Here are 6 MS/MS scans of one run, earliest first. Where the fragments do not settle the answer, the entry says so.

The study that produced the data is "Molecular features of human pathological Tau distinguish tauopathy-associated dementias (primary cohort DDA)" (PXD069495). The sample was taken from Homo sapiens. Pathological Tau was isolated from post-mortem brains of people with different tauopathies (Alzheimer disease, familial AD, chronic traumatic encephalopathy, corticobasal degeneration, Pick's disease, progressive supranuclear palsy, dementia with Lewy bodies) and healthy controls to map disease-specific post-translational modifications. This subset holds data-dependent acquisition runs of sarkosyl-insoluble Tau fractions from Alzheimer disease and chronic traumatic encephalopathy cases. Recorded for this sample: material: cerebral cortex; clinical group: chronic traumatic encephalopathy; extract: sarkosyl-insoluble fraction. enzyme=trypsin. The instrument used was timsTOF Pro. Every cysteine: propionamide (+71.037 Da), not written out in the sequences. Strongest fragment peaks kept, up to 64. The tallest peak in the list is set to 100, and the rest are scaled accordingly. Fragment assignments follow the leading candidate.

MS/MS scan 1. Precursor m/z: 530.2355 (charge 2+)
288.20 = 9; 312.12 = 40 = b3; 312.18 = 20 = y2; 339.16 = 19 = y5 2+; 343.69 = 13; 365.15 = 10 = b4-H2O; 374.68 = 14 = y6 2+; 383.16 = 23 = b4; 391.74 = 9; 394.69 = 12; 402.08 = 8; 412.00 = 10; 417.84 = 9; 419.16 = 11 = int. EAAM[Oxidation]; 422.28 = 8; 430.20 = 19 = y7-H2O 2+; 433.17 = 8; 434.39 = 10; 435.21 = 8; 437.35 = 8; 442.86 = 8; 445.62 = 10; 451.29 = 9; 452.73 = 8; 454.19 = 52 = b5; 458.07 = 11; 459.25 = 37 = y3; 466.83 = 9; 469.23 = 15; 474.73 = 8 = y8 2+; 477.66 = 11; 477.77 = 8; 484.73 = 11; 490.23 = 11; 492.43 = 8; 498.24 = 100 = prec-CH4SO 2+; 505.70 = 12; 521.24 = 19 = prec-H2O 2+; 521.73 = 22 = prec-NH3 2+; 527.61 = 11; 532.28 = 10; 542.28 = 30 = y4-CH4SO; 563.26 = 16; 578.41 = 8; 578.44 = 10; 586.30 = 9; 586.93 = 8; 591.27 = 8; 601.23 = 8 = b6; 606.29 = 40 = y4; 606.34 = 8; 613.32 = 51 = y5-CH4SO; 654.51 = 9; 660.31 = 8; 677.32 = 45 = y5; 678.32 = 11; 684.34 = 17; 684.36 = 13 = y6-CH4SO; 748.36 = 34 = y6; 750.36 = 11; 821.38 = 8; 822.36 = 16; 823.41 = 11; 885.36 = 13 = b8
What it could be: {"[Glu->pyro-Glu]-EAEAAM[Oxidation]FHR": 0.45}

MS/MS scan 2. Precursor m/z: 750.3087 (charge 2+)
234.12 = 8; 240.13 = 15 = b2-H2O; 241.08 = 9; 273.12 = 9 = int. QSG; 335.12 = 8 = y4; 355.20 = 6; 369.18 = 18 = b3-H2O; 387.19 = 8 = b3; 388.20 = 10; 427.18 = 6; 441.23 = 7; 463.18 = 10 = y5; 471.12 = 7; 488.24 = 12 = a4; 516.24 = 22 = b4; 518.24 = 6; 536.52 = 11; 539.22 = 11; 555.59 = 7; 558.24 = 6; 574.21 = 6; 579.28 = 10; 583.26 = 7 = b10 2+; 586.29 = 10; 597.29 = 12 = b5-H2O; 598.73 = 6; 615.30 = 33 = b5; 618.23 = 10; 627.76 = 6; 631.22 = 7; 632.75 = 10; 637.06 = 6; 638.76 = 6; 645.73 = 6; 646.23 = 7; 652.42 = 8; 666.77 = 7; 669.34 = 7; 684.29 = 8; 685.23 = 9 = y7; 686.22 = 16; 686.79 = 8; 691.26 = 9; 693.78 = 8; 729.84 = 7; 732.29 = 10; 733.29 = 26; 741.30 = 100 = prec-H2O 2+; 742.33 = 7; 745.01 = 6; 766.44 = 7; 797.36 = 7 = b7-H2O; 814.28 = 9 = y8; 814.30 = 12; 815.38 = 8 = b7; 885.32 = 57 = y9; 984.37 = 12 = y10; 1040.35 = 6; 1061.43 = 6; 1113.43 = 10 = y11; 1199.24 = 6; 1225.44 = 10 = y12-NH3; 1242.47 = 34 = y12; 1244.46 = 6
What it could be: {"EKEEVAEEAQSGGD with a sodium ion in place of a proton (+21.982 Da) (unlocalised)": 0.90}
Protein's organism: Homo sapiens

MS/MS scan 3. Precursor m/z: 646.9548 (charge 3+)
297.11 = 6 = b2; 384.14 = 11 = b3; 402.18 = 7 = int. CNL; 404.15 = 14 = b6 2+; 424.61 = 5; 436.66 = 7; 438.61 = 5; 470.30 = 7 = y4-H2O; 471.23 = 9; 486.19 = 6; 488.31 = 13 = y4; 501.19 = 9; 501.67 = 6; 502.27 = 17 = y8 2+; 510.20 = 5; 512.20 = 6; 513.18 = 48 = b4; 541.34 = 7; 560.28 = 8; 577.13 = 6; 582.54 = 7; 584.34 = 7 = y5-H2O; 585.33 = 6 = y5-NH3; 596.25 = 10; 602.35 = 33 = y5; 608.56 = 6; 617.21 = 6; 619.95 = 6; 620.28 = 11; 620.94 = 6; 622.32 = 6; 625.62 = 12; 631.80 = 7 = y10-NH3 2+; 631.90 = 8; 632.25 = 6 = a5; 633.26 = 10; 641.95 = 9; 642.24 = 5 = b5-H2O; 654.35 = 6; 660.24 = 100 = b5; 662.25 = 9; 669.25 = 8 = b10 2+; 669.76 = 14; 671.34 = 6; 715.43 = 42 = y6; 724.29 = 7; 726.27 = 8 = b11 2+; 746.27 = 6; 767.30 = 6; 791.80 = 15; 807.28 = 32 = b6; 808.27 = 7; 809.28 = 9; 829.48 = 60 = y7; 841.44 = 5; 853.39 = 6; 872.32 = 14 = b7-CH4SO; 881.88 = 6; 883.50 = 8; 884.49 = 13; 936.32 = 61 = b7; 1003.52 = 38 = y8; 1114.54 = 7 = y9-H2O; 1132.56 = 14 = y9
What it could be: {"[Formyl]-HMSEFM[Oxidation]ECNLNELVK": 0.75, "HMS[Formyl]EFM[Oxidation]ECNLNELVK": 0.10}
These differ only in where the modification sits.
Protein's organism: Homo sapiens

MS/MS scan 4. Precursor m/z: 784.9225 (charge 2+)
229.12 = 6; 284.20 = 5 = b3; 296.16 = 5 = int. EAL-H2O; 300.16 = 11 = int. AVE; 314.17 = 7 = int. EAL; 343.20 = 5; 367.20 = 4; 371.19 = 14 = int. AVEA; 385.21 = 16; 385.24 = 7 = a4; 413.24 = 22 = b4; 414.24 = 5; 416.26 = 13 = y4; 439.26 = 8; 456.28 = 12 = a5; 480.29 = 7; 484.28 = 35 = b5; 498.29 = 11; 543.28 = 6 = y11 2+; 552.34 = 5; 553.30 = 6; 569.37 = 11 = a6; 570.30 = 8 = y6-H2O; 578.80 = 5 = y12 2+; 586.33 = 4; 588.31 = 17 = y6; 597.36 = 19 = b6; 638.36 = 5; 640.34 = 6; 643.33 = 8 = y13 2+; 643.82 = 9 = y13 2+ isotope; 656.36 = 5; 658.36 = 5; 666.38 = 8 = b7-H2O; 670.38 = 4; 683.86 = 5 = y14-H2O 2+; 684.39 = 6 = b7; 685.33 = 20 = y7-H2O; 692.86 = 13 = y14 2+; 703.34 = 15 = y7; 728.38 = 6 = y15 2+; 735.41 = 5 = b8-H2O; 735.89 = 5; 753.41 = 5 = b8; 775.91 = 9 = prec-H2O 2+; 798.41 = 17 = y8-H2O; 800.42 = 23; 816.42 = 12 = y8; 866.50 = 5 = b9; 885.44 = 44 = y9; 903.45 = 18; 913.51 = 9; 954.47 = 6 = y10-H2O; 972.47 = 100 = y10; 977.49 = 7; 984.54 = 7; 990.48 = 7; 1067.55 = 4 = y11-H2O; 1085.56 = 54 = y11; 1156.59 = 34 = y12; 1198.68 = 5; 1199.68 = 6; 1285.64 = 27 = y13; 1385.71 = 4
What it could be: {"LAVEALSS[Dehydrated]LDGDLAGR": 0.80, "LAVEALS[Dehydrated]SLDGDLAGR": 0.05}
These differ only in where the modification sits.
Protein's organism: Homo sapiens

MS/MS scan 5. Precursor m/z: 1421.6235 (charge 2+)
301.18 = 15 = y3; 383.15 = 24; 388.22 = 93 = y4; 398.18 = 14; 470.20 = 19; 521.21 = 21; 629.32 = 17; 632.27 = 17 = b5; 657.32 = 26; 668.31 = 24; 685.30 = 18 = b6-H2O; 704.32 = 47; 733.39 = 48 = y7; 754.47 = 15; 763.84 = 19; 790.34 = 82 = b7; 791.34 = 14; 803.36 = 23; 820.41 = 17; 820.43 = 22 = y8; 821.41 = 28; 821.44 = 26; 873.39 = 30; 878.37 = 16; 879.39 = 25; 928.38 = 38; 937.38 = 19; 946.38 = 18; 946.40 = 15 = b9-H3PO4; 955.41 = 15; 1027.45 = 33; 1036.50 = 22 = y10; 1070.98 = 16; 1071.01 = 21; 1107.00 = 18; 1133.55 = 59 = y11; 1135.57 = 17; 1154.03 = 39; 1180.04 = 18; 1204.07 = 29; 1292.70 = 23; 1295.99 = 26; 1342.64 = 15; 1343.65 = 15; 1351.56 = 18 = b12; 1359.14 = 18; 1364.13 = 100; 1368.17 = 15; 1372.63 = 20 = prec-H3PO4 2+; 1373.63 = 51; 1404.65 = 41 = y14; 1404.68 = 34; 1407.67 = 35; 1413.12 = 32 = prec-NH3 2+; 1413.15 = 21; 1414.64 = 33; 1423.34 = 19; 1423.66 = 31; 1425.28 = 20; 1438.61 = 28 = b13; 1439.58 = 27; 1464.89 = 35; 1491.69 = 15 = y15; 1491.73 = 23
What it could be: {"AYSYFASSS[Phospho]PPLSPSSPSESPTFSPGK": 0.70, "AYSYFASS[Phospho]SPPLSPSSPSESPTFSPGK": 0.10}
These differ only in where the modification sits.
Protein's organism: Homo sapiens

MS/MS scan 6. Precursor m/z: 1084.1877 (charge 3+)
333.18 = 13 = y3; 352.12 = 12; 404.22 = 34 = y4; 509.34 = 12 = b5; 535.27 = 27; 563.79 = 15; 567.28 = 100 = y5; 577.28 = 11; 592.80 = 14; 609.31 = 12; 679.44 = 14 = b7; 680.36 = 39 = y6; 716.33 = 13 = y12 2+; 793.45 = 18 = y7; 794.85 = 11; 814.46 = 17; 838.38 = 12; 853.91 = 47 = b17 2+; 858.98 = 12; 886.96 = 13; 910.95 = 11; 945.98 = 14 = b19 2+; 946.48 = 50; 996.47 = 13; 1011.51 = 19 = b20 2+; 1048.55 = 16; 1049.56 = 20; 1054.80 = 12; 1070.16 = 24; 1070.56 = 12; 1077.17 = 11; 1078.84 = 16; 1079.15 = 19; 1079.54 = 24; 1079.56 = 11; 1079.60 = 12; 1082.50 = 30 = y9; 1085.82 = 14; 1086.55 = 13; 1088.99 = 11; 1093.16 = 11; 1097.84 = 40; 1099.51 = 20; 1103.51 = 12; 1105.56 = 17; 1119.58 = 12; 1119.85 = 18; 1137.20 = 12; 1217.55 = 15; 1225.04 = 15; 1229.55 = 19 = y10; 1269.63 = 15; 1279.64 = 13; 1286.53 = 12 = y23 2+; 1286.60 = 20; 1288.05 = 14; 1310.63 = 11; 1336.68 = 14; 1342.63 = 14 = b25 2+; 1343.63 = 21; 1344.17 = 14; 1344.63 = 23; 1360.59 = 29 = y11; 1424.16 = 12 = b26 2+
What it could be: {"KPVIAAVN[Deamidated]GYAFGGGCELAMM[Oxidation]CDIIYAGEK": 0.75}